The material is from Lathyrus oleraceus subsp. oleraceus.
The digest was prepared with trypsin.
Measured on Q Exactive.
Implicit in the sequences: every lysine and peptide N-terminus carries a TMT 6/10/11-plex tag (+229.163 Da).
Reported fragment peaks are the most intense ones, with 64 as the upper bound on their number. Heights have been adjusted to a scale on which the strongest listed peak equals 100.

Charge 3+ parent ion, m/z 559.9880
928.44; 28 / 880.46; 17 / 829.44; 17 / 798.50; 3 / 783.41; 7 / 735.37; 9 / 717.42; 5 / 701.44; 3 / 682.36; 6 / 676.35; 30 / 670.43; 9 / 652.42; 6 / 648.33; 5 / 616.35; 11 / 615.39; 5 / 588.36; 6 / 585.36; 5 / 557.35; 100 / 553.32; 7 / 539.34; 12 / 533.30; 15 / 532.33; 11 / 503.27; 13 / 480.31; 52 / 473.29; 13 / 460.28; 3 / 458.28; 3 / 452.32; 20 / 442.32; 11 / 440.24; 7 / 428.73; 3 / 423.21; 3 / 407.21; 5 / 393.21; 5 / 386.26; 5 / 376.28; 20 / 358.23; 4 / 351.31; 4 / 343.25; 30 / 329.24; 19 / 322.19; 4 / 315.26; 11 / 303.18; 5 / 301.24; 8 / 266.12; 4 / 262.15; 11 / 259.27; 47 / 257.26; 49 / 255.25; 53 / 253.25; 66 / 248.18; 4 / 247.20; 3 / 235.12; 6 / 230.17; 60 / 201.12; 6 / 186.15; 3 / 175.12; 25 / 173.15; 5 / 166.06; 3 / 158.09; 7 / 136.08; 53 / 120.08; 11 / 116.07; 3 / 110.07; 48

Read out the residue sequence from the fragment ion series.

The precursor at m/z 559.9880 with charge 3+ has a neutral mass of 1676.942 Da.

Take water plus a proton (19.018) as the start and read the y series from the C-terminus:
y1 175.12: +156.10 = R
y2 303.18: +128.06 = Q
y3 440.24: +137.06 = H
y4 553.32: +113.08 = L/I
y5 682.36: +129.04 = E
y6 783.41: +101.05 = T
y7 880.46: +97.05 = P
End of the y ladder to MH+: 797.49 = a gap (residues unknown)

In the b series, reading runs from the N-terminus and begins at a proton (1.007):
b1 329.24: +328.23 = V with the terminal +229.16
b2 442.32: +113.08 = L/I
b3 557.35: +115.03 = D
b4 670.43: +113.08 = L/I
b5 798.50: +128.07 = Q

The peptide in the match is VLDIQPTEIHQR, at 1676.941 Da by calculation. These steps cannot tell L from I.

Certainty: near certain
Peak labels:
- Imm-H, 110.07
- y(1)-NH3, 158.09
- y(1), 175.12
- tag ion, 230.17
- a(1), 301.24
- y(2), 303.18
- b(1), 329.24
- y(3)-NH3, 423.21
- y(3), 440.24
- b(2), 442.32
- b(3)-H2O, 539.34
- y(4), 553.32
- b(3), 557.35
- b(4)-H2O, 652.42
- b(4), 670.43
- y(5), 682.36
- y(6), 783.41
- b(5), 798.50
- y(7), 880.46
Likely also present: LHYADLSDASSLR/3 at m/z 559.63, with b(2) 480.31, y(5) 533.30, y(6) 648.33, y(7) 735.37, b(5) 829.44